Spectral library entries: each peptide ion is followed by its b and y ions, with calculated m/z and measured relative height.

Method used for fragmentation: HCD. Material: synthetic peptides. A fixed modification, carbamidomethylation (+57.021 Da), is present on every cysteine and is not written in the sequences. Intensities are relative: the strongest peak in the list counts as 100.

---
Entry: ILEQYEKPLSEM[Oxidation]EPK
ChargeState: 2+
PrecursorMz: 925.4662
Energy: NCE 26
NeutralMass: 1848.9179
peak_list:
- [227.175, 25, "b2"]
- [244.166, 62, "y2"]
- [484.277, 25, "b4"]
- [647.340, 12, "b5"]
- [736.318, 12, "y6"]
- [747.861, 50, "y12^2"]
- [812.382, 50, "y13^2"]
- [868.924, 25, "y14^2"]
- [946.455, 100, "y8"]
- [1074.550, 25, "y9"]
- [1203.593, 25, "y10"]
- [1366.656, 25, "y11"]
- [1606.767, 25, "b13"]

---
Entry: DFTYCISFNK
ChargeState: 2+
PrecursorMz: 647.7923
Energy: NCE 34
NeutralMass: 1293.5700
peak_list:
- [147.113, 61, "y1"]
- [261.156, 57, "y2"]
- [263.103, 79, "b2"]
- [364.150, 40, "b3"]
- [384.689, 4, "y6^2"]
- [408.224, 37, "y3"]
- [466.221, 7, "y7^2"]
- [495.256, 96, "y4"]
- [608.340, 49, "y5"]
- [768.371, 100, "y6"]
- [931.434, 56, "y7"]
- [1032.482, 54, "y8"]

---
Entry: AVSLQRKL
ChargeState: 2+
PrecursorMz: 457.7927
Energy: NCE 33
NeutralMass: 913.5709
peak_list:
- [171.113, 18, "b2"]
- [258.145, 6, "b3"]
- [260.197, 2, "y2"]
- [272.682, 2, "y4^2"]
- [329.224, 4, "y5^2"]
- [372.740, 23, "y6^2"]
- [416.298, 4, "y3"]
- [422.274, 7, "y7^2"]
- [544.357, 21, "y4"]
- [657.441, 14, "y5"]
- [744.473, 100, "y6"]
- [843.541, 3, "y7"]

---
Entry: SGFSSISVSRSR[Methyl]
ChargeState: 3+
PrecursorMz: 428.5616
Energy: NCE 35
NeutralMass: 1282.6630
peak_list:
- [145.061, 11, "b2"]
- [189.135, 19, "y1"]
- [260.154, 1, "y4^2"]
- [276.167, 4, "y2"]
- [292.129, 5, "b3"]
- [309.688, 2, "y5^2"]
- [353.204, 13, "y6^2"]
- [409.746, 14, "y7^2"]
- [453.262, 43, "y8^2"]
- [496.778, 100, "y9^2"]
- [519.300, 4, "y4"]
- [570.312, 25, "y10^2"]
- [598.823, 20, "y11^2"]
- [618.368, 2, "y5"]
- [705.400, 8, "y6"]

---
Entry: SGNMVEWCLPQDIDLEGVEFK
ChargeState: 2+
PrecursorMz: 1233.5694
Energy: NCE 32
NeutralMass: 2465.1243
peak_list:
- [147.113, 5, "y1"]
- [259.104, 38, "b3"]
- [294.181, 14, "y2"]
- [390.144, 23, "b4"]
- [423.224, 12, "y3"]
- [489.213, 16, "b5"]
- [522.292, 2, "y4"]
- [579.314, 28, "y5"]
- [618.255, 14, "b6"]
- [695.348, 2, "y12^2"]
- [708.356, 15, "y6"]
- [804.334, 10, "b7"]
- [821.440, 20, "y7"]
- [936.467, 16, "y8"]
- [964.365, 8, "b8"]
- [1049.551, 13, "y9"]
- [1077.449, 9, "b9"]
- [1164.578, 8, "y10"]
- [1292.637, 4, "y11"]
- [1389.690, 100, "y12"]
- [1502.774, 19, "y13"]
- [1662.804, 15, "y14"]
- [1977.926, 6, "y16"]

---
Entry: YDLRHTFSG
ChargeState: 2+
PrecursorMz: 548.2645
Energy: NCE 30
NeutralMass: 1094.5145
peak_list:
- [163.071, 50, "y2"]
- [279.098, 20, "b2"]
- [310.140, 15, "y3"]
- [343.174, 24, "b5^2"]
- [393.698, 100, "b6^2"]
- [409.219, 62, "y7^2"]
- [466.733, 30, "y8^2"]
- [467.233, 56, "b7^2"]
- [510.749, 57, "b8^2"]
- [685.342, 46, "b5"]
- [704.347, 19, "y6"]
- [786.389, 43, "b6"]
- [932.458, 22, "y8"]
- [933.458, 30, "b7"]

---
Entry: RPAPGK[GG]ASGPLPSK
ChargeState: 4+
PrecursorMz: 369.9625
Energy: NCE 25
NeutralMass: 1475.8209
peak_list:
- [147.113, 12, "y1"]
- [166.102, 14, "y3^2"]
- [234.145, 24, "y2"]
- [254.161, 27, "b2"]
- [271.171, 7, "y5^2"]
- [299.682, 1, "y6^2"]
- [312.839, 1, "b9^3"]
- [325.198, 43, "b3"]
- [331.198, 100, "y3"]
- [345.189, 3, "b10^3"]
- [361.209, 3, "b6^2"]
- [384.884, 2, "y11^3"]
- [396.727, 3, "b7^2"]
- [440.243, 8, "b8^2"]
- [444.282, 7, "y4"]
- [468.754, 79, "b9^2"]
- [479.272, 4, "b5"]
- [499.785, 2, "y9^2"]
- [517.281, 13, "b10^2"]
- [528.296, 4, "y10^2"]
- [541.334, 4, "y5"]
- [573.823, 2, "b11^2"]
- [576.822, 6, "y11^2"]
- [598.356, 4, "y6"]
- [685.388, 4, "y7"]
- [721.410, 2, "b6"]
- [756.425, 4, "y8"]
- [792.448, 2, "b7"]
- [936.501, 2, "b9"]

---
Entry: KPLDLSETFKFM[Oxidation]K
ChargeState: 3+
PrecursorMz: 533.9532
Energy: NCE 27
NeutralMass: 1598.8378
peak_list:
- [147.113, 6, "y1"]
- [409.217, 12, "y6^2"]
- [441.217, 9, "y3"]
- [454.266, 3, "b4"]
- [517.255, 3, "y8^2"]
- [567.350, 6, "b5"]
- [569.312, 9, "y4"]
- [573.797, 6, "y9^2"]
- [631.310, 12, "y10^2"]
- [654.382, 6, "b6"]
- [687.852, 21, "y11^2"]
- [716.380, 9, "y5"]
- [727.373, 12, "b12^2"]
- [736.379, 100, "y12^2"]
- [783.425, 9, "b7"]
- [817.428, 9, "y6"]
- [884.472, 3, "b8"]
- [1033.502, 6, "y8"]

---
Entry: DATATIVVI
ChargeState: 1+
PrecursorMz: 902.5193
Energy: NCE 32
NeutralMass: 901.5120
peak_list:
- [187.071, 13, "b2"]
- [231.170, 17, "y2"]
- [288.119, 63, "b3"]
- [359.156, 43, "b4"]
- [460.204, 100, "b5"]
- [573.288, 47, "b6"]
- [672.356, 37, "b7"]
- [771.425, 7, "b8"]

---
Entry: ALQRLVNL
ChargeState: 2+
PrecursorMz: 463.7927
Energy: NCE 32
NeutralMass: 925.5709
peak_list:
- [132.102, 27, "y1"]
- [185.128, 22, "b2"]
- [235.148, 5, "b4^2"]
- [246.145, 28, "y2"]
- [291.690, 2, "b5^2"]
- [313.187, 2, "b3"]
- [341.224, 2, "b6^2"]
- [398.245, 6, "b7^2"]
- [469.288, 34, "b4"]
- [582.372, 45, "b5"]
- [614.398, 20, "y5"]
- [681.441, 67, "b6"]
- [742.457, 100, "y6"]
- [795.484, 52, "b7"]
- [855.541, 5, "y7"]

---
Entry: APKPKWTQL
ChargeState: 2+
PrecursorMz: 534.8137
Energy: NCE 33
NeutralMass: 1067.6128
peak_list:
- [132.102, 10, "y1"]
- [169.097, 33, "b2"]
- [260.160, 10, "y2"]
- [297.192, 19, "b3"]
- [361.208, 6, "y3"]
- [386.721, 1, "y6^2"]
- [405.237, 6, "b7^2"]
- [450.769, 10, "y7^2"]
- [469.266, 12, "b8^2"]
- [499.295, 15, "y8^2"]
- [522.340, 4, "b5"]
- [547.287, 7, "y4"]
- [675.382, 8, "y5"]
- [708.419, 9, "b6"]
- [772.435, 100, "y6"]
- [809.467, 11, "b7"]
- [900.530, 30, "y7"]
- [937.525, 5, "b8"]
- [997.583, 6, "y8"]